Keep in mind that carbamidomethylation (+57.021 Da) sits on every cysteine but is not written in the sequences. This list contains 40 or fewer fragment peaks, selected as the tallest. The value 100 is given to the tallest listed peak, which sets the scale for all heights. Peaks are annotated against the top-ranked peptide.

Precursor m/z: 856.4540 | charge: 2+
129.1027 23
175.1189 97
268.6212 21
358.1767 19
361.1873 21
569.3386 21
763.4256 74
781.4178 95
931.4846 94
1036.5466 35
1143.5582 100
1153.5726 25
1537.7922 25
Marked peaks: 175.12 y1+ +R, 931.48 y9+, 1143.56 y11+ +PD, 763.43 y14++ +ILR, 569.34 b5+, 781.42 b7+ +PD, 1153.57 b11+, 1537.79 b15+, 358.18 y3-NH3+
Best match: GEILRPDGSEVIAAER, 0.90
Modifications: none
Theoretical neutral mass: 1710.8901 Da
Precursor mass error: +2.0 ppm
Bond coverage: 5 of 15
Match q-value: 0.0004
Species: Paracoccus denitrificans
Residues whose order the peaks leave open: G1-E2, I3-R5, P6-D7, G8-V11, I12-E15

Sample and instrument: The sample was taken from Paracoccus denitrificans PD1222. Conditions of this sample: strain: PD1222; material: cells; time: mid-exponential phase; extract: SDS lysate, tryptic peptides (SP3). Protein digestion was performed with trypsin. Acquisition instrument: Q Exactive.